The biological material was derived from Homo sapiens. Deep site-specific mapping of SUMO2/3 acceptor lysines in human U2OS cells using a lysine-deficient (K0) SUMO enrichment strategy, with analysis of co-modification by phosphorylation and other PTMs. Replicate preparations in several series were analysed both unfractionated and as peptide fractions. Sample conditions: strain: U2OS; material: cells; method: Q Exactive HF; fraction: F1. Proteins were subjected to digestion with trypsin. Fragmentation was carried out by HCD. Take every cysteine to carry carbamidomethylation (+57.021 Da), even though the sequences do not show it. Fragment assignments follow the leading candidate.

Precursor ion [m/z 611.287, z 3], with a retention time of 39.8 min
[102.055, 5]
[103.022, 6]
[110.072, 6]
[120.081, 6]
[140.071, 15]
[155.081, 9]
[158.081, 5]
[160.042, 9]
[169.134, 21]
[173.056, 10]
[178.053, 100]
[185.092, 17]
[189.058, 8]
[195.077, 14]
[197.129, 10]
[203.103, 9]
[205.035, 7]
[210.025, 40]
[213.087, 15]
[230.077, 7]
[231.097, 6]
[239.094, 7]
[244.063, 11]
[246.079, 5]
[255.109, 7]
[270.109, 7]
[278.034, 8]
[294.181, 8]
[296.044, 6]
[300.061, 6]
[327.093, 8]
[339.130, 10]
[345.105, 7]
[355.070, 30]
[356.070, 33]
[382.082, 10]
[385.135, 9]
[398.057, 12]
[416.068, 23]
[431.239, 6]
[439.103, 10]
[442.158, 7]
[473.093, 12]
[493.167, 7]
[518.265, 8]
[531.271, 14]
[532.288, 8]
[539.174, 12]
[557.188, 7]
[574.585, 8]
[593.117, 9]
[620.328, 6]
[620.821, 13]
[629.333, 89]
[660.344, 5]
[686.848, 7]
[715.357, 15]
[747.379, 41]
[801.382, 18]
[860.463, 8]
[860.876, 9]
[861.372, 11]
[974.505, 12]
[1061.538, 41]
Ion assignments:
294.18: y2
431.24: y3
532.29: y4
660.34: y5
747.38: y6
860.46: y7
974.51: y8
1061.54: y9
531.27: y9++
629.33: y11++
686.85: y12++
715.36: y13++
801.38: y15++
231.10: b2
620.33: y11-H2O++
620.82: y11-NH3++
213.09: b2-H2O
270.11: b3-H2O
385.14: b4-H2O
442.16: b5-H2O
557.19: b6-H2O
102.06: a1
203.10: a2
169.13: int. PV-CO
173.06: int. GD
197.13: int. PV
230.08: int. GDG
345.11: int. GDGD
110.07: imm H
120.08: imm F
Possible peptides:
#1 ETGDGDPVSNISQTHFK: 99%
Modified residues: none
Chemical formula: C77H118N22O30
Calculated mass: 1830.8384 Da
Matched intensity: 46%
Backbone bonds with an ion: 12 of 16
Source protein: Protein PRR14L (PRR14L, Q5THK1)
Taxon: Homo sapiens
Precursor neutral mass: 1830.839 Da
Order taken from the database: E1-T2, G3-D4, P7-V8, F16-K17